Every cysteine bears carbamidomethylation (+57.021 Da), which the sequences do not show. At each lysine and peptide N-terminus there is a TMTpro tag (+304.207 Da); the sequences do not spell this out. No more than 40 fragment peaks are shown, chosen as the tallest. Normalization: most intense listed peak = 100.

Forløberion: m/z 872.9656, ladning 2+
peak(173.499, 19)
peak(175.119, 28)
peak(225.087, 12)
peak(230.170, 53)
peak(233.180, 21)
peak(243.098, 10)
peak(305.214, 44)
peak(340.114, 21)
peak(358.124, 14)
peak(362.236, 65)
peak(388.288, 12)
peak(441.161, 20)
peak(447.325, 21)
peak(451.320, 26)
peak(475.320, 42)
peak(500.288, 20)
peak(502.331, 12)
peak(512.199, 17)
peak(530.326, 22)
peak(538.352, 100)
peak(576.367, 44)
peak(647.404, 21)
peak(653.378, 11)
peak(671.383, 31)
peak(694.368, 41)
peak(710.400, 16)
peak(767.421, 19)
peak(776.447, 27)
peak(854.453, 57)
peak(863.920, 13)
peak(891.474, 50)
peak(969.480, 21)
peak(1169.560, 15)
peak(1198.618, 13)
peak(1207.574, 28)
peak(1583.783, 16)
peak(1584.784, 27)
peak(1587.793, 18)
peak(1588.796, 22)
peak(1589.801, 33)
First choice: GLTAEDSGGDSK
Confidence: very high, 99%
Calculated monoisotopic mass: 1743.9136 Da
Mass error: +1.7 ppm
Explained intensity: 55%
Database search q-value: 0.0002
Ions assigned:
305.21: cleaved tag
362.24: b(1)
447.33: a(2)
451.32: y(1)
475.32: b(2)
538.35: y(2)
576.37: b(3)
647.40: b(4)
653.38: y(3)
710.40: y(4)
767.42: y(5)
776.45: b(5)
854.45: y(6)
891.47: b(6)
969.48: y(7)
1169.56: y(9)
1207.57: b(10)

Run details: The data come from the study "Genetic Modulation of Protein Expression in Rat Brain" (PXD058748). Species of origin: Rattus norvegicus. Recorded for this sample: material: whole brain. Digest: trypsin. Instrument: Orbitrap Fusion; fragmentation: HCD.